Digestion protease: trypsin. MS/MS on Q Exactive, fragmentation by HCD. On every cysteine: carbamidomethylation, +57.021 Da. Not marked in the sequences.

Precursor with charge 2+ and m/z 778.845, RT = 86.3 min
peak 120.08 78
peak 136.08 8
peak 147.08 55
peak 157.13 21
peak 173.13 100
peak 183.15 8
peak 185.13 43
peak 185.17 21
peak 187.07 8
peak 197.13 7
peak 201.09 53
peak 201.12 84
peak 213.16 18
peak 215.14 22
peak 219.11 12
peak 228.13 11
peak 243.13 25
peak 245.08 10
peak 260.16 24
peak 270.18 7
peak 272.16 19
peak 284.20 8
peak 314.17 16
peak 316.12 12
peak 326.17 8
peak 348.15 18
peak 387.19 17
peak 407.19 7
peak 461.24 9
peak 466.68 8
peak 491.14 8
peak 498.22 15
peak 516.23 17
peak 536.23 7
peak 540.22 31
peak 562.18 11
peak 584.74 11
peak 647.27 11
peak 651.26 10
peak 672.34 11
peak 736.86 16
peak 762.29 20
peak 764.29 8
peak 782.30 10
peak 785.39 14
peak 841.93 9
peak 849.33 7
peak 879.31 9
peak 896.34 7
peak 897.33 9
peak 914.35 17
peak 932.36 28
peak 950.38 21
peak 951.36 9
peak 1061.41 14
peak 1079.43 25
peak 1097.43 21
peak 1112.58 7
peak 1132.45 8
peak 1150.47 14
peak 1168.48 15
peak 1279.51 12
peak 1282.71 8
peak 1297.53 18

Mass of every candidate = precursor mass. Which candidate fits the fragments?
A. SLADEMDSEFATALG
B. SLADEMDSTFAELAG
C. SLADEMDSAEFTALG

B.

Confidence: 0.99
Fragment assignments: [(147.08, "y2"), (260.16, "y3"), (201.12, "b2"), (272.16, "b3"), (387.19, "b4"), (516.23, "b5"), (647.27, "b6"), (762.29, "b7"), (849.33, "b8"), (950.38, "b9"), (1168.48, "b11"), (1297.53, "b12"), (498.22, "b5-H2O"), (932.36, "b9-H2O"), (1079.43, "b10-H2O"), (1150.47, "b11-H2O"), (1279.51, "b12-H2O"), (173.13, "a2"), (157.13, "LA-CO internal"), (185.13, "LA internal"), (187.07, "AD internal"), (201.09, "AE internal"), (215.14, "EL-CO internal"), (219.11, "FA internal"), (243.13, "EL internal"), (245.08, "DE internal"), (314.17, "AEL internal"), (316.12, "ADE internal"), (348.15, "FAE internal"), (407.19, "STFA internal"), (461.24, "FAEL internal"), (491.14, "DEMD internal"), (120.08, "imm. F")]